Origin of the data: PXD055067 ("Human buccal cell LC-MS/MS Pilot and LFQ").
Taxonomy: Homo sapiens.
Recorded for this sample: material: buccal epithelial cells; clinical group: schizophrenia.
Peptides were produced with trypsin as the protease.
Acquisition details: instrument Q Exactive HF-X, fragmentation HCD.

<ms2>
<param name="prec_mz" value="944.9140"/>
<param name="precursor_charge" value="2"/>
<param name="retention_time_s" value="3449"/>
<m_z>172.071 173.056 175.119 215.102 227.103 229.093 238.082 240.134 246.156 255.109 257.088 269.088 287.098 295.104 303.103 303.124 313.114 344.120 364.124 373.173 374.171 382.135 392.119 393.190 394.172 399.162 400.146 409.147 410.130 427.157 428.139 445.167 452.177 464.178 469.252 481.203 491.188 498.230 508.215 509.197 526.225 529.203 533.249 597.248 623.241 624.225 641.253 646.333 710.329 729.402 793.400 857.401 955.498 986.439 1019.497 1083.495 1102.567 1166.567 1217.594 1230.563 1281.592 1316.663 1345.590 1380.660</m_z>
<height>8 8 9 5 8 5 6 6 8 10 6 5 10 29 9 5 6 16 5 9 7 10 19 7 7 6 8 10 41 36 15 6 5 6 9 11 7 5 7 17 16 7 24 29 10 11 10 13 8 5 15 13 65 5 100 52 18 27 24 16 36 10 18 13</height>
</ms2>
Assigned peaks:
173.056,b2
175.119,y1
229.093,int GNG
246.156,y2
269.088,b3-H2O
287.098,b3
344.120,b4
373.173,int GTVD
374.171,int FPE
393.190,y3
427.157,b5-H2O
428.139,b5-NH3
445.167,b5
526.225,b6-H2O
533.249,y9-H2O^2
597.248,y5
641.253,b7-H2O
646.333,y6-CH4SO
710.329,y6
793.400,y7-CH4SO
857.401,y7
986.439,y8
1019.497,y9-CH4SO
1083.495,y9
1166.567,y10-CH4SO
1230.563,y10
1281.592,y11-CH4SO
1345.590,y11
1380.660,y12-CH4SO
Top candidate: DGNGTVDFPEFLGM[+15.9949]M[+15.9949]AR - 0.99
Modified residues: oxidation on M14 and oxidation on M15
Error: +0.2 ppm
Cleavages seen: 14 of 16
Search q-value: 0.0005
Protein: Calmodulin-like protein 3 (CALML3, P27482)
Location: 59-75
Neutral mass: 1887.813 Da